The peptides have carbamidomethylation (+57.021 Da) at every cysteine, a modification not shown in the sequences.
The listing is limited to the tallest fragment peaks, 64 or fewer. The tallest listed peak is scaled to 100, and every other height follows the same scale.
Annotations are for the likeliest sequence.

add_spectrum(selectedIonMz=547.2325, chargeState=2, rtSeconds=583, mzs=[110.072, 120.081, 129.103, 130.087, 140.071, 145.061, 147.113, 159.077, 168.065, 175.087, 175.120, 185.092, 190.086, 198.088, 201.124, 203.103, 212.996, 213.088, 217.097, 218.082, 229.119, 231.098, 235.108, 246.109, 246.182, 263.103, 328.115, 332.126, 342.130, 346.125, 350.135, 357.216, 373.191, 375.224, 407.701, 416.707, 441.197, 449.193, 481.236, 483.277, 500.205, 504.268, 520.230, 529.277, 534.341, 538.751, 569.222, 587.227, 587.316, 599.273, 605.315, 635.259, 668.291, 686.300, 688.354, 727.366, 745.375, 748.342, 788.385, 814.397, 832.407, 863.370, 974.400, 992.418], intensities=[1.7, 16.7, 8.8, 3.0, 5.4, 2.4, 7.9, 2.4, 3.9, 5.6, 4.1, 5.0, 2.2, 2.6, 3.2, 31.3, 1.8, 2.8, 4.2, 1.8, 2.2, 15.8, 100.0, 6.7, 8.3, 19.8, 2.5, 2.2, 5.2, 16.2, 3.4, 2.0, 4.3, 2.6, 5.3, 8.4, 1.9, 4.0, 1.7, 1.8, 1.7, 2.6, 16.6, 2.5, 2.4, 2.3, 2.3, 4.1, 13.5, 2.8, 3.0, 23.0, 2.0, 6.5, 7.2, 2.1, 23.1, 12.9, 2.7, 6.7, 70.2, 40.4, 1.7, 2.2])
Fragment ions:
175.120,y1
203.103,a2
213.088,b2-H2O
231.098,b2
328.115,b3-H2O
346.125,b3
441.197,b4-H2O
449.193,y3
520.230,y4
635.259,y5
748.342,y6
863.370,y7
974.400,y8-H2O
992.418,y8
Potential peptides: {"TEDLDANCR": "99%"}
Modifications: only the fixed ones | Theoretical neutral mass: 1092.4506 Da | Stretches of unproven order: N7-C8

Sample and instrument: The sample comes from Danio rerio. Conditions of this sample: material: gastrointestinal tract. The enzyme used for digestion was trypsin. Recorded with HCD fragmentation (instrument: Q Exactive HF).